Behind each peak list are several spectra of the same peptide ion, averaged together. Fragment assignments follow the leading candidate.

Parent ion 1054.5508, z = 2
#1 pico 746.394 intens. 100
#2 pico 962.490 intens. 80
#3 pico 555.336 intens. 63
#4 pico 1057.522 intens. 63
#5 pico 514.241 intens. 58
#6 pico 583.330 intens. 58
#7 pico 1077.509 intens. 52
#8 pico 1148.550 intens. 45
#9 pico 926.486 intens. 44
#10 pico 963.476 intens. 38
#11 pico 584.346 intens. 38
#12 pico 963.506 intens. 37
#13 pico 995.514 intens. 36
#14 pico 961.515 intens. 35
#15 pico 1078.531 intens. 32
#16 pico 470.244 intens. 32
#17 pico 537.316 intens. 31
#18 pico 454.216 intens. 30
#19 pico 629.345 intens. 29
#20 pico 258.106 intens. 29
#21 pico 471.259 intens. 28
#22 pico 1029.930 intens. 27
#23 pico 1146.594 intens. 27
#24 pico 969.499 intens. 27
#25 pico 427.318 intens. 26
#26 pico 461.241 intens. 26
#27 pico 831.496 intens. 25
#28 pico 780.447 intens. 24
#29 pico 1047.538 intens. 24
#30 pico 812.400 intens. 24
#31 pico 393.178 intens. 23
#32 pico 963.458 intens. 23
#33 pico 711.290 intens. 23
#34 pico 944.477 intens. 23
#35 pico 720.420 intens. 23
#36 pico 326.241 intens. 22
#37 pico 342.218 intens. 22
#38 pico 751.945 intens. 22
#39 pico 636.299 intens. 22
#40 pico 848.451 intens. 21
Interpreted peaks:
* 258.106 = b3
* 326.241 = internal-LVL
* 470.244 = b5
* 555.336 = a6
* 583.330 = b6
* 629.345 = y6-H2O
* 746.394 = b7
* 944.477 = y9-H2O
* 961.515 = y18++
* 962.490 = y9
* 963.506 = y9 isotope
* 1077.509 = y10
* 1146.594 = b11
* 1148.550 = y11
Possible peptides:
#1 EGALVLYTLADPSMAEATKK - 0.85
Intensity explained: 45%
Cleavages seen: 8 of 19
From protein: Pyruvate, phosphate dikinase regulatory protein, chloroplastic (PDRP1, Q195N6)
Protein positions: 197-216
Species: Zea mays
Residues whose order the peaks leave open: E1-G2, L4-V5, T8-L9, P12-K20

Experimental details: organism=Zea mays. The spectra were recorded with CID fragmentation.